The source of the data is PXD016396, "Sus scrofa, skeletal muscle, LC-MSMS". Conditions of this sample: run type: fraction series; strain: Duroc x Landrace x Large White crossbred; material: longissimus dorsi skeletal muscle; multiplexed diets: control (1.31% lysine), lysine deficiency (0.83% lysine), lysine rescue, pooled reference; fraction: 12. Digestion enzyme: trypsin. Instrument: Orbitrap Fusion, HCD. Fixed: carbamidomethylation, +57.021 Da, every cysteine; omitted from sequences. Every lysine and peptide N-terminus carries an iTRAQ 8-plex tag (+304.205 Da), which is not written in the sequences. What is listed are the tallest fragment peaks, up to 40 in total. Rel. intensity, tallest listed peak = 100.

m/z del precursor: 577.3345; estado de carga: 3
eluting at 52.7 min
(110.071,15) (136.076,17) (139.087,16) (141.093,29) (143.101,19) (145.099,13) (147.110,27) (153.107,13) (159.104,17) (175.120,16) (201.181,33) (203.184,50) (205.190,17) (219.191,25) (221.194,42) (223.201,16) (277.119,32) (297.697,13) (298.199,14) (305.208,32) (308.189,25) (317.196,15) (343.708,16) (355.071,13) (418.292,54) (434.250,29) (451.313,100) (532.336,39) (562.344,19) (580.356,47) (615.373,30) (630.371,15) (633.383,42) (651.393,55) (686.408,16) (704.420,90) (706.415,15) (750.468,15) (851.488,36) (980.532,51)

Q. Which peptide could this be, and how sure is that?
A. LNTAFEVAEK
Conf.: 99%

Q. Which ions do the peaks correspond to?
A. 277.119 int FE | 317.196 y_3-H2O²⁺ | 418.292 b_1 | 451.313 y_1 | 532.336 b_2 | 562.344 y_2-H2O | 580.356 y_2 | 615.373 b_3-H2O | 633.383 b_3 | 651.393 y_3 | 686.408 b_4-H2O | 704.420 b_4 | 750.468 y_4 | 851.488 b_5 | 980.532 b_6